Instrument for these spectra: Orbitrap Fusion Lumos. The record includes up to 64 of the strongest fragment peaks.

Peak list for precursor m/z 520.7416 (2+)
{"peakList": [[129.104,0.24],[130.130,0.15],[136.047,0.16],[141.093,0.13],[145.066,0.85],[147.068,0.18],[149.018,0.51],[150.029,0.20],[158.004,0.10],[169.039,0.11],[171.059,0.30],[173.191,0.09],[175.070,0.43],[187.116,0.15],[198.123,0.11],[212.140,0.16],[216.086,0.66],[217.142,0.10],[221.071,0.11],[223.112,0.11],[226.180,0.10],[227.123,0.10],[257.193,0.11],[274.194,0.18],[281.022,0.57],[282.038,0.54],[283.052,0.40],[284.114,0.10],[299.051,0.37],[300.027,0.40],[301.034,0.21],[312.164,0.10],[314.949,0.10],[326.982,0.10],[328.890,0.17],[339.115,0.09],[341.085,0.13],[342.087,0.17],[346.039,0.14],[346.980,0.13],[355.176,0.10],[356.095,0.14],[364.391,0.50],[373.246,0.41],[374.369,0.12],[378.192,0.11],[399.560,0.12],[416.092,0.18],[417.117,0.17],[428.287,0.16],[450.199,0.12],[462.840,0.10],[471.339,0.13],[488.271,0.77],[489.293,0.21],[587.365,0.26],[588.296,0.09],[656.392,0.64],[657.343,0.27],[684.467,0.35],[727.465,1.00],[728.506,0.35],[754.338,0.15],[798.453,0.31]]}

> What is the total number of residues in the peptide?
Length: 10 residues.

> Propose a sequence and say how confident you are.
SGAAS(ph)VDVVR [99%]

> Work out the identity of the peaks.
b2 (145.066) | y2 (274.194) | y3 (373.246) | y4 (488.271) | y5 (587.365) | y6-H3PO4 (656.392) | y6 (754.338) | y8-H3PO4 (798.453)